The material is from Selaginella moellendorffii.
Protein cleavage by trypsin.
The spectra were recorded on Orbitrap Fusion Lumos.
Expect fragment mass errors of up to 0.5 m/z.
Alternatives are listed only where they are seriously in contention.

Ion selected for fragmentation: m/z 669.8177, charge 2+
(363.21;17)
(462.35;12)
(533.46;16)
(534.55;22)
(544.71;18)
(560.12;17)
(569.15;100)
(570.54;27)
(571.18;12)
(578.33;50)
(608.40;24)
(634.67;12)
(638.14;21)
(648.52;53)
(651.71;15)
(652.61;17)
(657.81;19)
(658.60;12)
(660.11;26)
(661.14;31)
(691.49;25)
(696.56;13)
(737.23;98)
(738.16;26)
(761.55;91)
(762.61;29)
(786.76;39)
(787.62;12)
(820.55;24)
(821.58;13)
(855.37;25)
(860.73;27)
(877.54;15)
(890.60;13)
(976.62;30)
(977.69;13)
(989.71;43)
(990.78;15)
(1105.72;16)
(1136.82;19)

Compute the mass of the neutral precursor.
1337.621 Da, i.e. (m/z − 1.00728) × 2.

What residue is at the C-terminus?
Lysine [K].

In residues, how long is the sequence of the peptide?
The peptide is 12 residues long.

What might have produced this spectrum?
AMM[Oxidation]EVIDAVESK
Confidence in the match: fairly confident, 95%
Other contenders: none in contention

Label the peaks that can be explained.
y10++ = 569.15, y7 = 761.55, y6 = 648.52, b5 = 578.33, y9 = 989.71, precursor-H2O++ = 661.14, b9 = 976.62, y7 M+1 = 762.61, y8 = 860.73, b6 = 691.49, y10 = 1136.82, y3 = 363.21, y5 = 533.46, b10 = 1105.72, b8 = 877.54, y9 M+1 = 990.78, b9 M+1 = 977.69, y11++ = 634.67, y4 = 462.35

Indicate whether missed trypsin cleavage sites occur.
No missed sites.

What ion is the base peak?
Peak m/z 569.15 -> y10++: the last 10 residues (MEVIDAVESK), charge 2+.